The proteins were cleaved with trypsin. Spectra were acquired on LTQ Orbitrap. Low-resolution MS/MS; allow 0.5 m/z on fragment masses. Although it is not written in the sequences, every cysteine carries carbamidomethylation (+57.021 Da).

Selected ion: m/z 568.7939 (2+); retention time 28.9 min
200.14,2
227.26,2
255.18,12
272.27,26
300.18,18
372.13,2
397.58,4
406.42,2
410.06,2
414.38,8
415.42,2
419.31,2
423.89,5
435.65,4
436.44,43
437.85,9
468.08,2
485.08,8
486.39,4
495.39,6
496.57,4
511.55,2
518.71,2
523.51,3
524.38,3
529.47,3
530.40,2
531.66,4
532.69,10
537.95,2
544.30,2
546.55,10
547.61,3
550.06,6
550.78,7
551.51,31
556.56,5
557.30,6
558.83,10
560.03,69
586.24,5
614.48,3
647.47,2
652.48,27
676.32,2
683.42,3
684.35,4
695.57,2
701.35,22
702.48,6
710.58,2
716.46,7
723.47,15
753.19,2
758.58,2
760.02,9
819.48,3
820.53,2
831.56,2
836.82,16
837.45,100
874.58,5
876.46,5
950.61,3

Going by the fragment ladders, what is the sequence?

Precursor at m/z 568.7939 and 2+, hence neutral mass 1135.573 Da.

y series | from C-terminus | start H2O + H+ (19.018):
y? 436.44: +417.42 = a gap of unknown composition
y? 551.51: +115.07 = D
y? 652.48: +100.97 = T
y? 723.47: +70.99 = A
y? 837.45: +113.98 = N
y? 950.61: +113.16 = L/I
Subtracting the last y ion from MH+: 185.97 = W

b series, read from the N-terminus, beginning at a proton (1.007):
b2 300.18: +299.17 = maybe L/I + W; order not shown
b3 414.38: +114.20 = N
b4 485.08: +70.70 = A
b6 701.35: +216.27 = maybe D + T, or E + S; order not shown
Subtracting water and the last b ion from MH+: 417.22 = a gap of unknown composition

Together the steps give WLNATD[417.42], with each open stretch written as its mass. Read L as L or I.

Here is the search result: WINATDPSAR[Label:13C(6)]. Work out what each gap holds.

Gap 417.42 -> PSAR[Label:13C(6)] (417.243)
The peptide's calculated mass is 1135.572 Da.

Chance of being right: 0.99
Fragment assignments:
m/z 837.45: y8
m/z 560.03: precursor-H2O^2+
m/z 436.44: y4
m/z 551.51: y5
m/z 652.48: y6
m/z 272.27: a2
m/z 701.35: b6
m/z 300.18: b2
m/z 723.47: y7
m/z 485.08: b4
m/z 414.38: b3
m/z 702.48: b6 iso1
m/z 684.35: b6-NH3
m/z 683.42: b6-H2O
m/z 819.48: y8-H2O
m/z 950.61: y9
m/z 415.42: b3 iso1
m/z 419.31: y4-NH3